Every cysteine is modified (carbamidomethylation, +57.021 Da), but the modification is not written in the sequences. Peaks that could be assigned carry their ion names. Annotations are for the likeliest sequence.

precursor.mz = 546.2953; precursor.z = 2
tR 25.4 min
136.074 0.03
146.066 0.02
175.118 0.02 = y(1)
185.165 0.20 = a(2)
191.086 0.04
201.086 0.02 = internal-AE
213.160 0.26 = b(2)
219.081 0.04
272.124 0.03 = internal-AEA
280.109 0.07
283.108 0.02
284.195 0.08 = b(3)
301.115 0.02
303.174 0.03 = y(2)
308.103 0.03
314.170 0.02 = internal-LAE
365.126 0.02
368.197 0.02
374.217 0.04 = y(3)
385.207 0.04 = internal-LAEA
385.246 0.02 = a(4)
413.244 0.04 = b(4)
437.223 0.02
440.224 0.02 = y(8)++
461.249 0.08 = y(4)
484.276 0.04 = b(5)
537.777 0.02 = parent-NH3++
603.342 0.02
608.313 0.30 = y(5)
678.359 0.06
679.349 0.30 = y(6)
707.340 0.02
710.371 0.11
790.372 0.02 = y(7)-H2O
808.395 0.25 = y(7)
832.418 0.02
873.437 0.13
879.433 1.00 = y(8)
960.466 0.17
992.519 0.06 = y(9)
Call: VLAEAFSAQR
Reliability: confident
Chemical formula: C48H78N14O15
Precursor mass error: -1.0 ppm
Share of listed intensity explained: 77%
Bonds covered: 9 of 9
Protein: Cyclase-associated protein (CEY00_Acc24900, A0A2R6PX78)
Precursor neutral mass: 1090.576 Da
Order taken from the database: none

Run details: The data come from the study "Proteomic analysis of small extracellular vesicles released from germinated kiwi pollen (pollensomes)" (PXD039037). This one is from Actinidia chinensis. The sample: material: extracellular vesicles from pollen; treatment: germinated pollen; medium: germination medium (10% sucrose, boric acid, calcium nitrate). Protein digestion was performed with trypsin. Acquired on TripleTOF 6600.